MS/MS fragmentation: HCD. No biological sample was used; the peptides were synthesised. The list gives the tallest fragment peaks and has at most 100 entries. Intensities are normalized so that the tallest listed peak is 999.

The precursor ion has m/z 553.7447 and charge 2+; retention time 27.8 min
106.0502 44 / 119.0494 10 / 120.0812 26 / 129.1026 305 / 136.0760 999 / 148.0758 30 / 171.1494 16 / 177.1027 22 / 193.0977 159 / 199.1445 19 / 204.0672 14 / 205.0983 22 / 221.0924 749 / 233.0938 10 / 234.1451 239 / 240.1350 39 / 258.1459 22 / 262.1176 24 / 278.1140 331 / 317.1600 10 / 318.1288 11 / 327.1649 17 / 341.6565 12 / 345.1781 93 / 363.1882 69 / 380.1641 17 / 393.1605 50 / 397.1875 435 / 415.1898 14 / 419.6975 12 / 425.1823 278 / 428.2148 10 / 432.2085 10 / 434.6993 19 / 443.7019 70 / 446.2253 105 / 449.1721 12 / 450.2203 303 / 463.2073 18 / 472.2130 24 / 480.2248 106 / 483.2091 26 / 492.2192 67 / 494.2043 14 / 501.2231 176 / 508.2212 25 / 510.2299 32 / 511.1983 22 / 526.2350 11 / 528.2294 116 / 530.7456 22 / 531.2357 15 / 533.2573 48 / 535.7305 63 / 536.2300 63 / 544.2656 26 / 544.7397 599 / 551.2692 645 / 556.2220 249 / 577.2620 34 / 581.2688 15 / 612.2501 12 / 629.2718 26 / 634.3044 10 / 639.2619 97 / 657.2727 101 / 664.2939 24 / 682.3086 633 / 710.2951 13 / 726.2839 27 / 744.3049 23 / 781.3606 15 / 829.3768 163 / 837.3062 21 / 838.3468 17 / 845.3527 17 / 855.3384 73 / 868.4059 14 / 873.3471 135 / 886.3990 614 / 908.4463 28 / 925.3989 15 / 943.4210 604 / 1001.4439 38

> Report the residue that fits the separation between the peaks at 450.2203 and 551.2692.
Observed difference: 101.0489. Matching residue: threonine (T). Residue mass: 101.0477.

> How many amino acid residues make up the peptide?
A total of 10 residues.

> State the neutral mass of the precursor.
1105.475 Da, calculated as (m/z − 1.00728) × 2.

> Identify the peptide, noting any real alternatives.
YGGFMTSEKS
Probability correct: 0.99

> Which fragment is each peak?
106.0502 -> y1, 120.0812 -> immonium F, 136.0760 -> immonium Y, 177.1027 -> int. GF-28, 193.0977 -> a2, 205.0983 -> int. GF, 221.0924 -> b2, 233.0938 -> int. MT, 234.1451 -> y2, 240.1350 -> int. EK-18, 258.1459 -> int. EK, 262.1176 -> int. GGF, 278.1140 -> b3, 318.1288 -> int. TSE, 341.6565 -> y6^2, 345.1781 -> y3-18, 363.1882 -> y3, 380.1641 -> int. FMT, 393.1605 -> int. GGFM, 397.1875 -> a4, 415.1898 -> y7^2, 425.1823 -> b4, 432.2085 -> y4-18, 434.6993 -> y8-18^2, 443.7019 -> y8^2, 446.2253 -> int. TSEK, 449.1721 -> int. MTSE, 450.2203 -> y4, 463.2073 -> y9-18^2, 472.2130 -> y9^2, 492.2192 -> b9-18^2, 501.2231 -> b9^2, 528.2294 -> a5, 533.2573 -> y5-18, 544.7397 -> prec-18^2, 551.2692 -> y5, 556.2220 -> b5, 629.2718 -> a6, 639.2619 -> b6-18, 657.2727 -> b6, 664.2939 -> y6-18, 682.3086 -> y6, 744.3049 -> b7, 829.3768 -> y7, 845.3527 -> a8, 855.3384 -> b8-18, 873.3471 -> b8, 886.3990 -> y8, 943.4210 -> y9, 1001.4439 -> b9

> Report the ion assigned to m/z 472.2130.
m/z 472.2130 corresponds to y9^2, i.e. the last 9 residues (GGFMTSEKS), charge 2+.

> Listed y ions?
y1, y2, y3, y4, y5, y6, y7, y8 and y9.

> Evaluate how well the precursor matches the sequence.
Error in ppm: -0.1 (calculated m/z 553.7448).

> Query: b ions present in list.
b2, b3, b4, b5, b6, b7, b8 and b9.